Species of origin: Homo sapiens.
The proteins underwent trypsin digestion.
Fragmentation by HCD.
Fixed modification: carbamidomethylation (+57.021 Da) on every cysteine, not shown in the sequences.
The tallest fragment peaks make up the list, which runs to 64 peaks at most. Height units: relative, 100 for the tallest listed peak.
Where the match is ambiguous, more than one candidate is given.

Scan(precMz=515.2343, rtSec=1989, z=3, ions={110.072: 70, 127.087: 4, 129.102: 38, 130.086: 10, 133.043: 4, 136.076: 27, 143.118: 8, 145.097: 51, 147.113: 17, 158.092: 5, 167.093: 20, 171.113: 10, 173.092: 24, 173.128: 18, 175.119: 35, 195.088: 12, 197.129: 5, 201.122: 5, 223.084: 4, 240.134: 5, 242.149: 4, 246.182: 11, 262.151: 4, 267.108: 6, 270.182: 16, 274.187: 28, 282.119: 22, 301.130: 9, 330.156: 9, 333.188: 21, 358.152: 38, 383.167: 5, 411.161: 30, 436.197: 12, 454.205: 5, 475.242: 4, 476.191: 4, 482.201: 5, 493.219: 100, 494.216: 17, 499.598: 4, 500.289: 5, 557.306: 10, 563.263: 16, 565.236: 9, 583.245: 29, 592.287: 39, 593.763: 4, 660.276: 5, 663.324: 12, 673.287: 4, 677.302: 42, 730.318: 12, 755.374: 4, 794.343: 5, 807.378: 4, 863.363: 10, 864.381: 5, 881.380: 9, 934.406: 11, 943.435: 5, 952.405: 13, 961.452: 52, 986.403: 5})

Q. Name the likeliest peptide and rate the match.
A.
1) TASGHEPGGSAVCASR, 0.99

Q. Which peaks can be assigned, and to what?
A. 110.072 (imm(H)) | 133.043 (imm(C(cam))) | 143.118 (int. AV-CO) | 145.097 (a2) | 158.092 (y1-NH3) | 167.093 (int. GH-CO) | 171.113 (int. AV) | 173.092 (b2) | 175.119 (y1) | 195.088 (int. GH) | 262.151 (y2) | 267.108 (int. HE) | 282.119 (int. SGH) | 333.188 (y3) | 411.161 (int. SGHE) | 436.197 (b5-H2O) | 454.205 (b5) | 476.191 (y4-NH3) | 493.219 (y4) | 565.236 (b6-H2O) | 583.245 (b6) | 592.287 (y5) | 663.324 (y6) | 677.302 (y14-H2O²⁺) | 794.343 (b9) | 807.378 (y8) | 863.363 (b10-H2O) | 881.380 (b10) | 934.406 (b11-H2O) | 943.435 (y10-H2O) | 952.405 (b11) | 961.452 (y10)

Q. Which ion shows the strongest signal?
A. The ion observed at m/z 493.219 is y4. It represents the last 4 residues (CASR), charge 1+.